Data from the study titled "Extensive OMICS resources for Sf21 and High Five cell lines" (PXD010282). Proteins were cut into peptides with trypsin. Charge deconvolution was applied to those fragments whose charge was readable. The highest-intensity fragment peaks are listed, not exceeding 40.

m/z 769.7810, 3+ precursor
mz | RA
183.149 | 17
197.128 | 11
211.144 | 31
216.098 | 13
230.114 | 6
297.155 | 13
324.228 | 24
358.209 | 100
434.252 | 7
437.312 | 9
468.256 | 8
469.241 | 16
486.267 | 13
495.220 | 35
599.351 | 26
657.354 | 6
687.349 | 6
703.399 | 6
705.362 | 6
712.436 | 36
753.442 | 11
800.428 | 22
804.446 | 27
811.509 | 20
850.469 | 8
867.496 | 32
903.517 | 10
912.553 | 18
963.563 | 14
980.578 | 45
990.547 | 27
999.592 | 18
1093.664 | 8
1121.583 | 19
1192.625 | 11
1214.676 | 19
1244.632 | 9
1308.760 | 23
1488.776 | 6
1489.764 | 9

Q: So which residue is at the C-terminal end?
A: Lysine, symbol K.

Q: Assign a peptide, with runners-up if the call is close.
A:
1) PLLLSTQNLLNTSTVILQPGGK (0.99)

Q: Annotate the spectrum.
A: 183.149 = a2; 211.144 = b2; 216.098 = internal-NT; 230.114 = internal-TQ; 324.228 = b3; 358.209 = y4; 437.312 = b4; 469.241 = y5-NH3; 486.267 = y5; 599.351 = y6; 712.436 = y7; 811.509 = y8; 850.469 = b8-NH3; 867.496 = b8; 912.553 = y9; 980.578 = b9; 999.592 = y10; 1093.664 = b10; 1214.676 = y12; 1308.760 = b12

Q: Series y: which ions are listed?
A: y4, y5, y6, y7, y8, y9, y10 and y12.

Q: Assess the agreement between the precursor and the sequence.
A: Referenced to the computed m/z of 769.7809, the error is +0.1 ppm.

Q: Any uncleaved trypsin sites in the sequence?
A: Missed cleavages: none.